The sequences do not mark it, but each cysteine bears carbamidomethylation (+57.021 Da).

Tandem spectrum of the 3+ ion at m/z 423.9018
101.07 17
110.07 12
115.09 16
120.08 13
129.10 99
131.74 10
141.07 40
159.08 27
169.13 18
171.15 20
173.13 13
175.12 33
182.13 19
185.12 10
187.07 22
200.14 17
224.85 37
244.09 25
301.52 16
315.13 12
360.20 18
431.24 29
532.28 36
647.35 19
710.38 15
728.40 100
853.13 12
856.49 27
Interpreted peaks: 175.12 is y1; 360.20 is y3; 431.24 is y4; 532.28 is y5; 728.40 is y7; 856.49 is y8; 187.07 is b2; 315.13 is b3; 159.08 is a2; 244.09 is int. DQ; 101.07 is immonium Q
Suggested sequence: ADQVKPVTANAR (0.99)
Elemental formula: C53H92N18O18; Calculated monoisotopic mass: 1268.6837 Da; Precursor error: -0.1 ppm; Share of listed intensity explained: 47%; Backbone bonds with an ion: 8 of 11; Source protein: DUF3516 domain-containing protein (OGH68_04570, A0ABY6I1G1); Neutral mass: 1268.684 Da; Residues whose order the peaks leave open: A1-D2, P6-V7, N10-A11

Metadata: The sample was obtained from Streptomyces peucetius subsp. caesius. The proteins had been digested by trypsin. How were the spectra acquired? On Q Exactive HF, using HCD.